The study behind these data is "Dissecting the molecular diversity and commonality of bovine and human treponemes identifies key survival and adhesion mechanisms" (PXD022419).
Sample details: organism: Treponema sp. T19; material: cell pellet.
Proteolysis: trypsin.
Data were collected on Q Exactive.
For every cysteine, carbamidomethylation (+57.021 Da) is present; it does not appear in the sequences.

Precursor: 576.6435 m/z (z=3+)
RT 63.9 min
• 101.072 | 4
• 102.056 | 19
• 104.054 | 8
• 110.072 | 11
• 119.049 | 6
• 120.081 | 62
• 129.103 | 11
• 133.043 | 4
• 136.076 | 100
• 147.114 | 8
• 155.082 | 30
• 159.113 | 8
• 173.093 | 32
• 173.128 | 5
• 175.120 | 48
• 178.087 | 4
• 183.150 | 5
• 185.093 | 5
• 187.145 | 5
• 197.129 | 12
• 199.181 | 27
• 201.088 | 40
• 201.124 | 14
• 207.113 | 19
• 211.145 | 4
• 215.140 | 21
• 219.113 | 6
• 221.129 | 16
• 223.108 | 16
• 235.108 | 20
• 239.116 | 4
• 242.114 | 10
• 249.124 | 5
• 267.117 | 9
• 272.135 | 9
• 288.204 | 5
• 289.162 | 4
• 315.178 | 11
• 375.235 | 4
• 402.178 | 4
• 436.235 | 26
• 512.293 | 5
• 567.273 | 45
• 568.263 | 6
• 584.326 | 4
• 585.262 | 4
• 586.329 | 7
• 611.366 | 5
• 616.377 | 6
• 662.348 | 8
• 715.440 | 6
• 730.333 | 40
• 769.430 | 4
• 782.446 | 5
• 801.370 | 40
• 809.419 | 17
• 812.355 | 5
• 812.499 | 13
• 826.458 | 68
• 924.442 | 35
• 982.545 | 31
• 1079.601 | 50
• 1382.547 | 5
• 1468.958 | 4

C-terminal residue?
Arginine (R)

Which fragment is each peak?
y1+ +R 175.120, y3+ +TV 375.235, y4+ +H 512.293, y5+ +V 611.366, y7+ +GT 769.430, y8+ +G 826.458, y10+ +GV 982.545, y11+ +P 1079.601, b2+ +AE 201.088, y8-NH3+ 809.419, a2+ 173.093, int(SPG) 242.114, imm E 102.056, imm H 110.072, imm F 120.081

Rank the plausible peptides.
1) AEITFSPGVGGTVHTVR (99%)

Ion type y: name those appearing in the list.
y1, y3, y4, y5, y7, y8, y10 and y11.

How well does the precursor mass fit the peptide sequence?
Calculated m/z 576.6407 implies an error of +4.9 ppm.

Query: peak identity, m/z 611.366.
At m/z 611.366 the ion is y5+, which denotes the last 5 residues (VHTVR), charge 1+.

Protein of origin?
Uncharacterized protein (HMPREF9195_02378, A0AA87NSI6, Treponema medium), residues 39 to 55.